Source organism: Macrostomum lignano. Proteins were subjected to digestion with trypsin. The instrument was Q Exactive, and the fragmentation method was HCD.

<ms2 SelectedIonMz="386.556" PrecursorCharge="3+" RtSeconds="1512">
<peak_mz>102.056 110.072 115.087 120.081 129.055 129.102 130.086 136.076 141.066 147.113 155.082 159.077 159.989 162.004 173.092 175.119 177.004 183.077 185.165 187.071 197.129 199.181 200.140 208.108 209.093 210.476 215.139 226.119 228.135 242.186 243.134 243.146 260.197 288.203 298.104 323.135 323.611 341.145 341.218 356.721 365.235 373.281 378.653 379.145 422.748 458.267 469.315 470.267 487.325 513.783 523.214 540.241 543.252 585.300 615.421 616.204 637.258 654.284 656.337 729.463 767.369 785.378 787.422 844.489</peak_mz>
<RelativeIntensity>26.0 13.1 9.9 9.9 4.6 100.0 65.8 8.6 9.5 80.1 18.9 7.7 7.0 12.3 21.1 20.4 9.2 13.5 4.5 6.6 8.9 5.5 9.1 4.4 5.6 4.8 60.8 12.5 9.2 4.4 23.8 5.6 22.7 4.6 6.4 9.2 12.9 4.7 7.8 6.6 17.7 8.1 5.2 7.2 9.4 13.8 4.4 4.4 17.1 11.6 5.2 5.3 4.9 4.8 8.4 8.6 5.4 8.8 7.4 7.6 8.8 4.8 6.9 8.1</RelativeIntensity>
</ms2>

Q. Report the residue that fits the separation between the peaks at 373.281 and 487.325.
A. Gap: 114.044 | Match: asparagine (N) | Residue mass: 114.043

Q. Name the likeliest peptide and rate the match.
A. LEADNKNLLK, near certain, 99%

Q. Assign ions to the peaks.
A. 102.056 = immonium E | 129.102 = y1-18 | 130.086 = y1-17 | 147.113 = y1 | 159.077 = int. AD-28 | 187.071 = int. AD | 200.140 = int. NL-28 | 215.139 = a2 | 228.135 = int. NL | 242.186 = y2-18 | 243.134 = b2 | 243.146 = int. NK | 260.197 = y2 | 341.218 = int. NLL | 356.721 = y6-17^2 | 365.235 = y6^2 | 373.281 = y3 | 422.748 = y7^2 | 458.267 = y8^2 | 469.315 = y4-18 | 487.325 = y4 | 513.783 = y9-18^2 | 615.421 = y5 | 729.463 = y6 | 767.369 = b7-18 | 785.378 = b7 | 844.489 = y7

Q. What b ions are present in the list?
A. b2 and b7.

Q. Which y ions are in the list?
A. y1, y2, y3, y4, y5, y6, y7 and y8.

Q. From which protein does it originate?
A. Translation elongation factor EF1B beta/delta subunit guanine nucleotide exchange domain-containing protein (BOX15_Mlig005313g2, A0A267GLP4), residues 66 to 75 (shared; other genes: 2).

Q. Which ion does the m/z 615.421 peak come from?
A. Peak m/z 615.421 -> y5: the last 5 residues (KNLLK), charge 1+.